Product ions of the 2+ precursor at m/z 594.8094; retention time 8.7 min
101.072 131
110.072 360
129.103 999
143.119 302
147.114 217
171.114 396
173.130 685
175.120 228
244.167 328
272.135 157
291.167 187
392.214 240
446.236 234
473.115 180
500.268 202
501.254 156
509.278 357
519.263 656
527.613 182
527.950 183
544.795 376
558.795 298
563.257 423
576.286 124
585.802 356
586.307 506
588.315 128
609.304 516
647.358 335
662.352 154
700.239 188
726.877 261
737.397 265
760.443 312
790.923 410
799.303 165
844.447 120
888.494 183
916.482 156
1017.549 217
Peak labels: y1 (175.120) | y5 (588.315) | y2-H2O (272.135) | precursor-H2O²⁺ (585.802) | imm. Q (101.072) | precursor-H2O²⁺ iso1 (586.307)
Top candidate: NTSQAVGIQDR [60%] or AEGRSGNARNR at M+1 [10%]
Observed mass: 1187.604 Da
Another precursor seems to contribute: VAEQLKPSGMK (2+), giving y1 (147.114) | b2 (171.114) | y5 (519.263) | y6 (647.358) | y7 (760.443) | y8 (888.494)

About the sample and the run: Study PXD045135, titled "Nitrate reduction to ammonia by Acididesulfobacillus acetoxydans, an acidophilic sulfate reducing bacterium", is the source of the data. Sample: Acididesulfobacillus acetoxydans. Experimental condition: strain: DSM 29876; material: cells; medium: anoxic basal medium with glycerol and yeast extract; time: mid-exponential phase; treatment: nitrate as electron acceptor (20 mM nitrate). Protease used: trypsin. MS/MS on Orbitrap Exploris 480, fragmentation by HCD.